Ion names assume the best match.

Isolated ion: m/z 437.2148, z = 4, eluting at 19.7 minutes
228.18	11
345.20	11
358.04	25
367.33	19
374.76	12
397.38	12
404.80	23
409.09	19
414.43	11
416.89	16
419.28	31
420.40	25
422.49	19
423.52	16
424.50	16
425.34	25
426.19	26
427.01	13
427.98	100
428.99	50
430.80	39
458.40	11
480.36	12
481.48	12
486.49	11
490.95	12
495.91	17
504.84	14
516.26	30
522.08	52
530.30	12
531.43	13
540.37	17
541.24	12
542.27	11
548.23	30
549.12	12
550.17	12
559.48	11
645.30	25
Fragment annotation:
* 419.28 = y3
* 548.23 = y4
* 549.12 = y4 13C
* 559.48 = y8^2
Sequence: RKAESGWFHVEEDR
Probability correct: 90%
Next best: none
Modified residues: none
Monoisotopic mass: 1744.8281 Da
Error: +1.1 ppm
Explained intensity: 10%
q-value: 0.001
Taxon: Homo sapiens
Residues the ladder does not order: R1-G6, W7-V10, E12-R14

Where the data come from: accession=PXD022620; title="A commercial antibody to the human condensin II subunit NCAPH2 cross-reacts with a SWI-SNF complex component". The sample comes from Homo sapiens. Recorded for this sample: extract: on-bead tryptic digest of immunoprecipitate; method: Orbitrap Fusion Lumos, 50 cm C18 column. Cleavage enzyme: trypsin. The spectra were recorded with CID fragmentation. The fragment scans are low resolution (about ±0.5 m/z).